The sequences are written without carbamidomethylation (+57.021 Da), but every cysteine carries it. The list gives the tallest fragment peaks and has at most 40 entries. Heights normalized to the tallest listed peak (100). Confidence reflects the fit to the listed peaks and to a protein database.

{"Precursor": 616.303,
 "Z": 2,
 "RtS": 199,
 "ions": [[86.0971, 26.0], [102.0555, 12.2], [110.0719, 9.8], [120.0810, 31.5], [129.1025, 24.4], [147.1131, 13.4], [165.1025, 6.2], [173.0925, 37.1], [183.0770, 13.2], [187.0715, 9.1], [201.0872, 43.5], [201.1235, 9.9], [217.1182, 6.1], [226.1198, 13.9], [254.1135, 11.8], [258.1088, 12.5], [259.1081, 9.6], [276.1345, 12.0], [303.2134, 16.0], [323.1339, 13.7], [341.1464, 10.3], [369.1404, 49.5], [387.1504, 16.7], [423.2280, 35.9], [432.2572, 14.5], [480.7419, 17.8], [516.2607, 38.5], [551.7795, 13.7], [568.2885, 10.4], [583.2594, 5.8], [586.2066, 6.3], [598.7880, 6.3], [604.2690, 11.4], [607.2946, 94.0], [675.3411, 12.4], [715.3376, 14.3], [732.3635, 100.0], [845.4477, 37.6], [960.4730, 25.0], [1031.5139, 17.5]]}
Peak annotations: 147.1131 = y1 +K | 303.2134 = y2 +R | 432.2572 = y3 +E | 675.3411 = y5 +NE | 732.3635 = y6 +G | 845.4477 = y7 +L | 423.2280 = y7^2 | 960.4730 = y8 +D | 480.7419 = y8^2 | 1031.5139 = y9 +A | 516.2607 = y9^2 | 551.7795 = y10^2 +A | 201.0872 = b2 +EA | 387.1504 = b4 +AD | 129.1025 = y1-H2O | 715.3376 = y6-NH3 | 183.0770 = b2-H2O | 254.1135 = b3-H2O | 369.1404 = b4-H2O | 102.0555 = a1 | 173.0925 = a2 | 607.2946 = p-H2O^2 | 187.0715 = int AD | 258.1088 = int AAD | 86.0971 = immonium L/I
Best hit: EAADLGNEERK (very strong, 99%)
Modifications: none; Monoisotopic mass: 1230.5840 Da; Explained intensity: 81%; Bond coverage: 9 of 10; From protein: Small acidic protein (SMAP, O00193); Measured neutral mass: 1230.591 Da; Stretches of unproven order: N7-E8

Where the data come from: The sample derives from Homo sapiens. Conditions of this sample: strain: A549; material: cells; treatment: TNF-alpha; extract: TiO2 phosphopeptide enrichment. Fragmentation was done with HCD.